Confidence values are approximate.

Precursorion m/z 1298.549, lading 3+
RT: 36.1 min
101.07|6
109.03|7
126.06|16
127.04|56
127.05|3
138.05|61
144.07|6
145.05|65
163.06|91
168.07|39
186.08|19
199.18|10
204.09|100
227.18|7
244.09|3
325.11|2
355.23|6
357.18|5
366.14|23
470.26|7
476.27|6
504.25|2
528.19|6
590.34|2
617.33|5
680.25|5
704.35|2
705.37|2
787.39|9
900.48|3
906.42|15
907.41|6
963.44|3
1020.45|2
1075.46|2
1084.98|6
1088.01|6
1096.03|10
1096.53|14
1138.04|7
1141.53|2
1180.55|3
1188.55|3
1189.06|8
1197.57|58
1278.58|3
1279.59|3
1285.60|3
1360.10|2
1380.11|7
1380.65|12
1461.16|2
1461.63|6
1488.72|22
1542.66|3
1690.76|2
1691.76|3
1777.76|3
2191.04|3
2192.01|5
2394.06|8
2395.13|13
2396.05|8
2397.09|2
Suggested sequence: ILQDFSSDPSSN(HexNAc2Hex8)LSSHSLEK (0.90)
Calculated mass: 3892.6254 Da
Source protein: Extracellular serine/threonine protein kinase FAM20C (FAM20C, Q8IXL6)
Protein's organism: Homo sapiens
Observed mass: 3892.625 Da
Annotation: imm Q 101.07, HexNAc fragment 138.05, HexNAc fragment 144.07, HexNAc-2H2O 168.07, HexNAc-H2O 186.08, a2 199.18, HexNAc 204.09, b2 227.18, internal QD 244.09, b3 355.23, internal LQD 357.18, HexHexNAc 366.14, b4 470.26, y4 476.27, internal LQDF 504.25, Hex2HexNAc 528.19, b5 617.33, b6 704.35, y7 787.39, y8 900.48, b8 906.42, Y0^2 1096.03, Y0^2+i 1096.53, Y1^2 1197.57, Y4^2 1461.16, Y0 2191.04

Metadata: Species of origin: Homo sapiens. Conditions of this sample: strain: HepG2; material: cells; genotype: FLAG-tagged Fam20C overexpression; extract: anti-FLAG immunoprecipitation, in-gel digest. The peptides come from proteins digested with trypsin. MS/MS on Q Exactive, fragmentation by HCD.